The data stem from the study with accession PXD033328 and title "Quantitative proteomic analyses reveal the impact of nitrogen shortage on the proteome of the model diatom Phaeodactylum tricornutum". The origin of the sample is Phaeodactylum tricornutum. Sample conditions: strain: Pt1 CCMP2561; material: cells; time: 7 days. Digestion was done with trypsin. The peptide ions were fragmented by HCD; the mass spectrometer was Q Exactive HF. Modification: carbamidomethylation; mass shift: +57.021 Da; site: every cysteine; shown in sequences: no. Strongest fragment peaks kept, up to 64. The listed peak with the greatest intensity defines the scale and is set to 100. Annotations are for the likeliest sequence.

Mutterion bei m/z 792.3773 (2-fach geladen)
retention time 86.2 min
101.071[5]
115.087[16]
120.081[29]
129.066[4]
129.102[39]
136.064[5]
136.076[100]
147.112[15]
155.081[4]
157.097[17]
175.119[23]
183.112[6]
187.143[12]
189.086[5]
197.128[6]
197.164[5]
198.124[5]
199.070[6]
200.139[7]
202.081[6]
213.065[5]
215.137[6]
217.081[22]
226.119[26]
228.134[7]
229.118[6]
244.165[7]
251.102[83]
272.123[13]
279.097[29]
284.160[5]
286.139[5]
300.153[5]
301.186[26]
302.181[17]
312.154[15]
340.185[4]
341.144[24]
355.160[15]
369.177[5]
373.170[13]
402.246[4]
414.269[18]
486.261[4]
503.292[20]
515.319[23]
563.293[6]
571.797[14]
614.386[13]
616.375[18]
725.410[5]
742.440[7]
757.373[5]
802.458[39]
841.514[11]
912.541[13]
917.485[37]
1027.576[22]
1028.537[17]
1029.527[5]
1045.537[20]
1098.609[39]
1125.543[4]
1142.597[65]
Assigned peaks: y1 at 175.12, y3 at 402.25, y4 at 503.29, y5 at 616.38, y6 at 802.46, y7 at 917.49, y8 at 1045.54, y9 at 1142.60, y9(2+) at 571.80, b2 at 279.10, y9-17(2+) at 563.29, a2 at 251.10, internal-LT-28 at 187.14, internal-LT-18 at 197.13, internal-PQ-28 at 198.12, internal-QV-28 at 200.14, internal-LT at 215.14, internal-PQ at 226.12, internal-QV at 228.13, internal-PQD at 341.14, imm(Q) at 101.07, imm(Y) at 136.08
Proposed peptide: DYYPQDWLTQVR (near certain)
Modified residues: none
Formula: C73H102N18O22
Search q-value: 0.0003
Protein match: Uncharacterized protein (PTTT1_LOCUS26012, A0A8J9X435)
Species: Phaeodactylum tricornutum
Measured neutral mass: 1582.740 Da